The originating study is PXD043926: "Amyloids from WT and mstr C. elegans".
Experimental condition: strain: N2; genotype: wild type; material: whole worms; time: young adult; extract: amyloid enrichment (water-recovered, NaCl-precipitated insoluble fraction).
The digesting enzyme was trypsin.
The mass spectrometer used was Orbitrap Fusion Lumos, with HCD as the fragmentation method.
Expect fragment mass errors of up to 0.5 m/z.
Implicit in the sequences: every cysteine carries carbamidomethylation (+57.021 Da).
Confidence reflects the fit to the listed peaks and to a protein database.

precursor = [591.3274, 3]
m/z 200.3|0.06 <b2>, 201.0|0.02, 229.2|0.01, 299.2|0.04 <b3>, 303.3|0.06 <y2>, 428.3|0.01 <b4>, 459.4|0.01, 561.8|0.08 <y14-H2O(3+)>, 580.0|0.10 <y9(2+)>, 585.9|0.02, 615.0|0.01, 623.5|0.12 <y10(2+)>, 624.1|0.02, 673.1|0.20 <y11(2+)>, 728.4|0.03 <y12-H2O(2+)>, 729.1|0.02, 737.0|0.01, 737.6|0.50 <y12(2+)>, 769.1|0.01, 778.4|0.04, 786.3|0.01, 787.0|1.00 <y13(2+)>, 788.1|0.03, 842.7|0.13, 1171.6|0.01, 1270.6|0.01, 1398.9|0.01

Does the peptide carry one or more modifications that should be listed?
Nope.

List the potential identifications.
AQVEVSQIRSEIEKR (confidence 0.99)

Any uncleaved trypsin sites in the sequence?
2 skipped, after R9 and K14.

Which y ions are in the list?
y2, y9, y10, y11, y12 and y13.